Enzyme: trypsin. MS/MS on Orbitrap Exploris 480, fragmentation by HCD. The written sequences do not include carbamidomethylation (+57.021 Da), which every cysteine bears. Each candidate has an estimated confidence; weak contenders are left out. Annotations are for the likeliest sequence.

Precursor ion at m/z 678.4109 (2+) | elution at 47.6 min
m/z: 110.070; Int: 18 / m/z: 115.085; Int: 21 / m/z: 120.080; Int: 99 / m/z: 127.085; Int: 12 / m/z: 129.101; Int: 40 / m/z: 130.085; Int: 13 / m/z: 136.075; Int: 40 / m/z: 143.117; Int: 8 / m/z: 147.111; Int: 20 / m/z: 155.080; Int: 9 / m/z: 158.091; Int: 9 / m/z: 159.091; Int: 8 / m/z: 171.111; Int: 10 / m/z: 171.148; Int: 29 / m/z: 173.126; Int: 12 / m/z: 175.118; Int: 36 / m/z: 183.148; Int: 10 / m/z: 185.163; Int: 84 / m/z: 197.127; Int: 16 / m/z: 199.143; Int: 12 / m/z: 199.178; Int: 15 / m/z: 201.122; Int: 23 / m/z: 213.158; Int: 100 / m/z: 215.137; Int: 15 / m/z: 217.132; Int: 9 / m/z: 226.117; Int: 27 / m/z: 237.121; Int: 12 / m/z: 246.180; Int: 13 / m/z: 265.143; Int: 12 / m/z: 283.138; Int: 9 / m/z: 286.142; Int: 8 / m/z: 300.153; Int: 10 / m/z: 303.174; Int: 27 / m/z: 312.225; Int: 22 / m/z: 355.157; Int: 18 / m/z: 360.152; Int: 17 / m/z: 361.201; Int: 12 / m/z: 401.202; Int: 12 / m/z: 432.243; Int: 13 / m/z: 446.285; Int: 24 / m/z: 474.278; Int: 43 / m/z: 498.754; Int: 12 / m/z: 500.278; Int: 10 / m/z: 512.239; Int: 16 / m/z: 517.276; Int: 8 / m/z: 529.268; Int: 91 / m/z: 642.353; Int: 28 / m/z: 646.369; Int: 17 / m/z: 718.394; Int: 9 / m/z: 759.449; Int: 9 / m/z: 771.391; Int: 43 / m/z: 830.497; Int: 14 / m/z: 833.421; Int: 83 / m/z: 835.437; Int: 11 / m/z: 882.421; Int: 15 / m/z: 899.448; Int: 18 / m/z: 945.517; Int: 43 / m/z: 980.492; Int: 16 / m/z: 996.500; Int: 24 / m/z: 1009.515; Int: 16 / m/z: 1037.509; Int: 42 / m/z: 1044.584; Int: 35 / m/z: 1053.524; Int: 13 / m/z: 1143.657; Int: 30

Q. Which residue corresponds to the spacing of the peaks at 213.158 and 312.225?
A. A difference of 99.067 is observed; it matches valine (V), residue mass 99.068.

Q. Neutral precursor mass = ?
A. The calculation (m/z − 1.00728) × 2 returns 1354.807 Da.

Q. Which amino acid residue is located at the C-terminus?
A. Lysine (K).

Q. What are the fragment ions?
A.
* 147.111 = y(1) +K
* 246.180 = y(2) +V
* 361.201 = y(3) +D
* 432.243 = y(4) +A
* 646.369 = y(6) +TL
* 759.449 = y(7) +L
* 830.497 = y(8) +A
* 945.517 = y(9) +D
* 1044.584 = y(10) +V
* 1143.657 = y(11) +V
* 213.158 = b(2) +LV
* 312.225 = b(3) +V
* 129.101 = y(1)-H2O
* 130.085 = y(1)-NH3
* 185.163 = a(2)
* 300.153 = int(DAL)
* 401.202 = int(DALT)

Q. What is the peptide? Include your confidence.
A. LVVVDALTLADVK
Confidence: almost certain
Likely also present: RFGIPFDFGPQEIPEQR [z=3] - y(1) 175.118, y(2) 303.174, b(4) 474.278, y(4) 529.268, y(5) 642.353, b(6) 718.394, y(6) 771.391, b(7) 833.421, y(7) 899.448, b(8) 980.492, y(8) 996.500, b(9) 1037.509, y(9) 1053.524